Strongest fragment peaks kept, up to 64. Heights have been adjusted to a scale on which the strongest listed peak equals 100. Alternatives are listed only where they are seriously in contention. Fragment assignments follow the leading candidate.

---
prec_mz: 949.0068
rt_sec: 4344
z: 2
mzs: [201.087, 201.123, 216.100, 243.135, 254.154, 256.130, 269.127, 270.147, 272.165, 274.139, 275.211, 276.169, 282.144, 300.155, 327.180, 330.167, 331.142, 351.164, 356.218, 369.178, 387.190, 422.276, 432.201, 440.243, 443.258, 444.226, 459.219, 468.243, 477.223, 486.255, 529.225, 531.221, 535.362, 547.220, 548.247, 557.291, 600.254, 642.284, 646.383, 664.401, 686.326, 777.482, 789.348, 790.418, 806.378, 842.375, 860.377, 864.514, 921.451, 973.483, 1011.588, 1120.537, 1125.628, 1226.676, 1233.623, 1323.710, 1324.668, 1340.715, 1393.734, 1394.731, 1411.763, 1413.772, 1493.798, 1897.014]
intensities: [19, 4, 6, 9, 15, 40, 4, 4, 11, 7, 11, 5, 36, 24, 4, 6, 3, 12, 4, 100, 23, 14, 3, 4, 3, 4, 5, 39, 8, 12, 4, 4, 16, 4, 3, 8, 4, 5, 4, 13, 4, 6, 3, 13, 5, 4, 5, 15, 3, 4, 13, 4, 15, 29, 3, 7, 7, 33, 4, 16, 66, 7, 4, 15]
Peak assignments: 275.211: y2 | 422.276: y3 | 535.362: y4 | 664.401: y5 | 777.482: y6 | 864.514: y7 | 1011.588: y8 | 1125.628: y9 | 1226.676: y10 | 1340.715: y11 | 1411.763: y12 | 201.087: b2 | 300.155: b3 | 387.190: b4 | 486.255: b5 | 557.291: b6 | 1120.537: b11 | 1233.623: b12 | 646.383: y5-H2O | 1323.710: y11-NH3 | 1393.734: y12-H2O | 1394.731: y12-NH3 | 1493.798: y13-NH3 | 790.418: y14-H2O++ | 282.144: b3-H2O | 369.178: b4-H2O | 468.243: b5-H2O | 272.165: a3 | 1897.014: parent | 201.123: int(SL) | 243.135: int(LE) | 256.130: int(SVS-H2O) | 274.139: int(SVS) | 276.169: int(FK) | 330.167: int(SLE) | 356.218: int(LEL)
Putative IDs: {"[Acetyl]-ASVSVANTNFSLELFKK": 0.99}
Elemental formula: C86H137N21O27
Monoisotopic mass: 1895.9993 Da
Precursor mass error: -0.1 ppm
Bond coverage: 14 of 16
Neutral mass: 1895.999 Da
Stretches of unproven order: A1-S2

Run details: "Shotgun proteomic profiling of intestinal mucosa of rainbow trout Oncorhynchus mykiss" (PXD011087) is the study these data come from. The material is from Oncorhynchus mykiss. Conditions of this sample: material: posterior intestinal mucosa; treatment: Yersinia ruckeri biotype 2 (A7959-11) bath exposure; time: 3 days post exposure; extract: FASP tryptic digest. The peptides come from proteins digested with trypsin. Measurements were performed with TripleTOF 5600 as the instrument.